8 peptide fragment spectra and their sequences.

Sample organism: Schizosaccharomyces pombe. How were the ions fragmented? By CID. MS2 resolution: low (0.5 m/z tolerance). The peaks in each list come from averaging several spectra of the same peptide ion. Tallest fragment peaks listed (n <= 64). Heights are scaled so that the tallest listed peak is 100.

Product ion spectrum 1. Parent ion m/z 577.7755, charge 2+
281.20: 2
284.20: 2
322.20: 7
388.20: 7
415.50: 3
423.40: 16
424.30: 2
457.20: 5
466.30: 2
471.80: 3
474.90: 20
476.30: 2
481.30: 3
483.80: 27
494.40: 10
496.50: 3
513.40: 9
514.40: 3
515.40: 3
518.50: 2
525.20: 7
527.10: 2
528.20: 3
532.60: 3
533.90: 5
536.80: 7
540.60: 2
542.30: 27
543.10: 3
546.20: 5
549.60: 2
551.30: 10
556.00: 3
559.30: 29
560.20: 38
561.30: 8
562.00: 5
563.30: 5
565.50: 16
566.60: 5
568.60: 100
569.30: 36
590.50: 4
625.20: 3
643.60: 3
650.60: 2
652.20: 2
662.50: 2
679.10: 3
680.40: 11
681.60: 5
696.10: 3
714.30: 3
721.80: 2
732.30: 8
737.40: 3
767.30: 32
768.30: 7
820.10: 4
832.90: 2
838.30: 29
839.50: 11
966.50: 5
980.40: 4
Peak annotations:
* 322.20 = y2 +FR
* 423.40 = y3 +T
* 494.40 = y4 +A
* 565.50 = y5 +A
* 680.40 = y6 +D
* 767.30 = y7 +S
* 838.30 = y8 +A
* 966.50 = y9 +Q
* 483.80 = y9^2+
* 388.20 = b4
* 732.30 = b8
* 980.40 = b10 +TF
* 476.30 = y4-H2O
* 457.20 = b5-H2O
* 714.30 = b8-H2O
* 568.60 = precursor-H2O^2+
* 424.30 = y3 iso1
* 566.60 = y5 iso1
* 681.60 = y6 iso1
* 768.30 = y7 iso1
Best match: STQASDAATFR
Probability: 0.99
Other candidates: n/a

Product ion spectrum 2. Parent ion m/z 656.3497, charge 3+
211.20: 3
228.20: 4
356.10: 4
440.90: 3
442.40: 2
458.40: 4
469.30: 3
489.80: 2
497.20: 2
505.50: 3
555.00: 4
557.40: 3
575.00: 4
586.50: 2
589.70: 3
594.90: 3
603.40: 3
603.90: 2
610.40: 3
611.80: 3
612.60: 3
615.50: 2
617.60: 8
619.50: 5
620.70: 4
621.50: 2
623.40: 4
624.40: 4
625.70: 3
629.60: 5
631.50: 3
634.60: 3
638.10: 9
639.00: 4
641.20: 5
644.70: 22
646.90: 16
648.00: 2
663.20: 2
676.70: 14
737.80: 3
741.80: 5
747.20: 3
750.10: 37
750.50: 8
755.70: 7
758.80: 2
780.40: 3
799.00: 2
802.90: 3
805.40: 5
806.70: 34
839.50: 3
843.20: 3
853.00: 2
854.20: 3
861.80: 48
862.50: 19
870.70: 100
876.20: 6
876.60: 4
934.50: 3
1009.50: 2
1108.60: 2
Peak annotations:
* 458.40 = y4
* 557.40 = y5 +V
* 440.90 = y8^2+ +DAH
* 1009.50 = y9 +E
* 505.50 = y9^2+
* 1108.60 = y10 +V
* 555.00 = y10^2+
* 619.50 = y11^2+ +E
* 676.70 = y12^2+ +N
* 750.10 = y13^2+ +F
* 806.70 = y14^2+ +L
* 870.70 = y15^2+ +Q
* 934.50 = y16^2+ +Q
* 356.10 = b3 +VQQ
* 469.30 = b4 +L
* 861.80 = b15^2+
* 617.60 = y16-H2O^3+
* 211.20 = b2-NH3
Best match: VQQLFNEVEDAHVLVAR
Probability: 0.99
Other candidates: n/a

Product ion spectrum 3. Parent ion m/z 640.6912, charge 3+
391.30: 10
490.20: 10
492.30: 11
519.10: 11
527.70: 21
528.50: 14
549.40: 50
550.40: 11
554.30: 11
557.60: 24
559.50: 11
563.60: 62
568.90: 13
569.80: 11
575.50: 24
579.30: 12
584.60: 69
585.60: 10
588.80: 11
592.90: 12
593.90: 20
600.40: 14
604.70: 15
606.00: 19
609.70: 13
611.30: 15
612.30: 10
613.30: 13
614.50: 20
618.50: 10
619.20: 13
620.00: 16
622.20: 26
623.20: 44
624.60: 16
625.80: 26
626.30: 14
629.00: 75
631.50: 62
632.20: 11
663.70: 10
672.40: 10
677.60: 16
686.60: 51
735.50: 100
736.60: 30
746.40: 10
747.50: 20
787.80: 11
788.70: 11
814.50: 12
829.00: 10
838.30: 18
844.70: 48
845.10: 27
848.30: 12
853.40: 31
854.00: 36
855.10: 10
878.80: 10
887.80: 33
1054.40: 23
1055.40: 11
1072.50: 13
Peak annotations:
* 492.30 = y4
* 549.40 = y5 +G
* 735.50 = y7 +VS
* 853.40 = y16^2+
* 814.50 = b7
* 1072.50 = b10 +NGS
* 686.60 = b13^2+ +LVS
* 887.80 = b17^2+
* 584.60 = b11-H2O^2+
* 550.40 = y5 iso1
* 736.60 = y7 iso1
Best match: TLPFQNINGSLVSGFVVK
Probability: 0.90
Other candidates: n/a

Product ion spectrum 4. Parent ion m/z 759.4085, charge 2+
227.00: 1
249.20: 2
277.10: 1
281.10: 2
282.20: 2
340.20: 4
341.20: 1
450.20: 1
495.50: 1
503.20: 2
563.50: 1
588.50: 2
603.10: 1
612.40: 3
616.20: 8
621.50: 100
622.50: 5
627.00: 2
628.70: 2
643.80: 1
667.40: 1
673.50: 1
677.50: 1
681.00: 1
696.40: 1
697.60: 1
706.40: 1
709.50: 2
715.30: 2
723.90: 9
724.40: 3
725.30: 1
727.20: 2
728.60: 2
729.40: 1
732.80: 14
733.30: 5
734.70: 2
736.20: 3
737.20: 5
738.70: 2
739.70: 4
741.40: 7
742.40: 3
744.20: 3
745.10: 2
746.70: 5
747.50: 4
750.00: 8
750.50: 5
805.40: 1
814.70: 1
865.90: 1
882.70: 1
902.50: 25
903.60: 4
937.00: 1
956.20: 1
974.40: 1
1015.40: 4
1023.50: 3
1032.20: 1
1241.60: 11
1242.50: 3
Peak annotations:
* 902.50 = y8
* 1015.40 = y9 +I
* 1241.60 = y11 +PE
* 621.50 = y11^2+
* 616.20 = b5
* 750.50 = precursor-H2O^2+
* 903.60 = y8 iso1
* 1242.50 = y11 iso1
Best match: YLPEIPLEIDSTK
Probability: 0.99
Other candidates: n/a

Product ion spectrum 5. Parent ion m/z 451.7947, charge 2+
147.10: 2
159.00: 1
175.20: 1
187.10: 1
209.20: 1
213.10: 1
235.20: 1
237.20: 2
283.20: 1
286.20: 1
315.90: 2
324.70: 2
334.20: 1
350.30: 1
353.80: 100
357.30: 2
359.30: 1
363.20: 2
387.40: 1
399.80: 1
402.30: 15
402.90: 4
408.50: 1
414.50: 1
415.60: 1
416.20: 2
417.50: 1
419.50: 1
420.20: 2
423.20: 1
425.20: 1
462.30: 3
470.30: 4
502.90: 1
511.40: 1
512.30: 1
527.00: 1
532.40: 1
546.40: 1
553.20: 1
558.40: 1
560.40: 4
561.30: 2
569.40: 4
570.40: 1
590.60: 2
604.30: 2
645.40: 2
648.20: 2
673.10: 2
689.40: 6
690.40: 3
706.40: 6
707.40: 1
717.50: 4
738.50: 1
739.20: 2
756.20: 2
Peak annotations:
* 357.30 = y3 +PLK
* 470.30 = y4 +L
* 569.40 = y5 +V
* 706.40 = y6 +H
* 353.80 = y6^2+
* 402.30 = y7^2+ +P
* 689.40 = y6-NH3
* 416.20 = b4-NH3
* 570.40 = y5 iso1
* 690.40 = y6-NH3 iso1
* 707.40 = y6 iso1
Best match: VPHVLPLK
Probability: 0.99
Other candidates: n/a

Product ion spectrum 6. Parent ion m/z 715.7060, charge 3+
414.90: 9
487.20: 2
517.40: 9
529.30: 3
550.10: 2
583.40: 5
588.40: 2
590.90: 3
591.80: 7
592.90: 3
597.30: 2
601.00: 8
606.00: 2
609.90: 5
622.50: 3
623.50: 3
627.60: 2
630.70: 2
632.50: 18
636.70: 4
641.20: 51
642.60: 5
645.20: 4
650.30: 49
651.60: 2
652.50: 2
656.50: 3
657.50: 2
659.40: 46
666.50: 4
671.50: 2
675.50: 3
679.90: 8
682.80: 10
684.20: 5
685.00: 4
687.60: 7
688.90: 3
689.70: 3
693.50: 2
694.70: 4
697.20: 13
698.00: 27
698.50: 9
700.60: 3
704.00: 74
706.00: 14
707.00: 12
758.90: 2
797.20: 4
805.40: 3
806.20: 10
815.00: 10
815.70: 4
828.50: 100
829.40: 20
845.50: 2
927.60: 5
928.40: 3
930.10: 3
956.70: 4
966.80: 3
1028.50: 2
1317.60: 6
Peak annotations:
* 517.40 = y5
* 828.50 = y8 +PTI
* 414.90 = y8^2+
* 927.60 = y9 +V
* 1028.50 = y10 +T
* 656.50 = b7
* 609.90 = b13^2+
* 1317.60 = b14 +V
* 659.40 = b14^2+
* 815.00 = b17^2+ +PTI
* 956.70 = b20^2+ +PSV
* 650.30 = b14-H2O^2+
* 806.20 = b17-H2O^2+
* 829.40 = y8 iso1
* 928.40 = y9 iso1
Best match: SVSSHASVTSSSTVPTIPSVSK
Probability: 0.90
Other candidates: n/a

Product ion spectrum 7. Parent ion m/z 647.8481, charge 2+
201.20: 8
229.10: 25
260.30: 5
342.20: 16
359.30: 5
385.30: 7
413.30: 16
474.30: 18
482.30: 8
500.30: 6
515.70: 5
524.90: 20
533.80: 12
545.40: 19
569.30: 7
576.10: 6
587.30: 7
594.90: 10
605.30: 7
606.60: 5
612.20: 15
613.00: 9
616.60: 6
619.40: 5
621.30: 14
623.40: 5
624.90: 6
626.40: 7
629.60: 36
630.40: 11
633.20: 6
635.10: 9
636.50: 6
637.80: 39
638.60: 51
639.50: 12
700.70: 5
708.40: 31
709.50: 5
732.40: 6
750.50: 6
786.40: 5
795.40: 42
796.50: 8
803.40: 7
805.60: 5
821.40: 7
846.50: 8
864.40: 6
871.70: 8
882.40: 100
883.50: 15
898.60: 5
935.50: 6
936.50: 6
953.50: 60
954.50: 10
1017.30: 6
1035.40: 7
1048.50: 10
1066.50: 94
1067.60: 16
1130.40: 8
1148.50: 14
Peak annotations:
* 260.30 = y2 +IK
* 359.30 = y3 +V
* 474.30 = y4 +D
* 545.40 = y5 +A
* 708.40 = y6 +Y
* 795.40 = y7 +S
* 882.40 = y8 +S
* 953.50 = y9 +A
* 1066.50 = y10 +L
* 533.80 = y10^2+
* 229.10 = b2 +VE
* 342.20 = b3 +L
* 413.30 = b4 +A
* 500.30 = b5 +S
* 587.30 = b6 +S
* 750.50 = b7 +Y
* 821.40 = b8 +A
* 1035.40 = b10 +DV
* 1148.50 = b11 +I
* 864.40 = y8-H2O
* 935.50 = y9-H2O
* 1048.50 = y10-H2O
* 524.90 = y10-H2O^2+
* 482.30 = b5-H2O
* 569.30 = b6-H2O
* 732.40 = b7-H2O
* 803.40 = b8-H2O
* 201.20 = a2
* 385.30 = a4
* 638.60 = precursor-H2O^2+
* 709.50 = y6 iso1
* 796.50 = y7 iso1
* 883.50 = y8 iso1
* 954.50 = y9 iso1
* 1067.60 = y10 iso1
Best match: VELASSYADVIK
Probability: 0.99
Other candidates: n/a

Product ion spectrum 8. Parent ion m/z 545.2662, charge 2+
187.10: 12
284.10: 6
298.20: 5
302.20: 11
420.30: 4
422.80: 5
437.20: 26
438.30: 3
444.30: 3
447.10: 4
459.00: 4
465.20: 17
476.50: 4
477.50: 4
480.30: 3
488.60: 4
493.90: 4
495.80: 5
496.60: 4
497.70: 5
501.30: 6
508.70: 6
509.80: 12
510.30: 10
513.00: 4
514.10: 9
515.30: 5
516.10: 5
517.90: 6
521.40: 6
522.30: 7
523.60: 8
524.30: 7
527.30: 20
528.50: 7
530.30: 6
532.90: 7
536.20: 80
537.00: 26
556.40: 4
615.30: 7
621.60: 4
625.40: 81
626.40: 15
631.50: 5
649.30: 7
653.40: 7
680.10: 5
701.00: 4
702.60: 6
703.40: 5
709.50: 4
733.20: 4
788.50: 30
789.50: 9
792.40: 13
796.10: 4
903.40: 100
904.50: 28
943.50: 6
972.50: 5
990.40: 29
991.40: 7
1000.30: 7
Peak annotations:
* 625.40 = y5
* 788.50 = y6 +Y
* 903.40 = y7 +D
* 990.40 = y8 +S
* 495.80 = y8^2+
* 187.10 = b2 +VS
* 302.20 = b3 +D
* 465.20 = b4 +Y
* 649.30 = b6 +PS
* 943.50 = b8 +FF
* 510.30 = y4-H2O
* 972.50 = y8-H2O
* 284.10 = b3-H2O
* 437.20 = a4
* 536.20 = precursor-H2O^2+
* 626.40 = y5 iso1
* 789.50 = y6 iso1
* 904.50 = y7 iso1
* 991.40 = y8 iso1
Best match: VSDYPSFFK
Probability: 0.99
Other candidates: n/a